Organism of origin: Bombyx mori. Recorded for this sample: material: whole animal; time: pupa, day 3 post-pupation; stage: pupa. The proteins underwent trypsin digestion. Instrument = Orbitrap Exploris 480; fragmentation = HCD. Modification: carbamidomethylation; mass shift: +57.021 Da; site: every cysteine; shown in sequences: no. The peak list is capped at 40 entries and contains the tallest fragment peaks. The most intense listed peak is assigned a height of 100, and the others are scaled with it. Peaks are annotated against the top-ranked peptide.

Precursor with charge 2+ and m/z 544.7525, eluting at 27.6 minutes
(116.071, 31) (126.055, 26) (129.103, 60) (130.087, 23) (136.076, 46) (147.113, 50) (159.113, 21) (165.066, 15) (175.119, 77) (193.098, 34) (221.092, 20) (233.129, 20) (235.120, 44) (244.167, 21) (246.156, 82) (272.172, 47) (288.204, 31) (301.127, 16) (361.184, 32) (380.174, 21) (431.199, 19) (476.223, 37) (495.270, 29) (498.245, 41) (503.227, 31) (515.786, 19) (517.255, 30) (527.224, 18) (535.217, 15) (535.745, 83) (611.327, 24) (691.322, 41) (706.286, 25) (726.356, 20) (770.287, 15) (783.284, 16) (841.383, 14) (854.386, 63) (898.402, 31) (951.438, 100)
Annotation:
175.119 y1 +R
288.204 y2 +I
691.322 y5 +CNE
854.386 y6 +Y
951.438 y7 +P
476.223 y7^2
235.120 b2 +HP
380.174 b3-H2O
783.284 b6-H2O
535.745 p-H2O^2
136.076 Imm-Y
What it could be:
* HPYCNEIR (99%)
PTMs: only the fixed ones; Error: +3.2 ppm; Cleavages seen: 5 of 7; Order taken from the database: C4-E6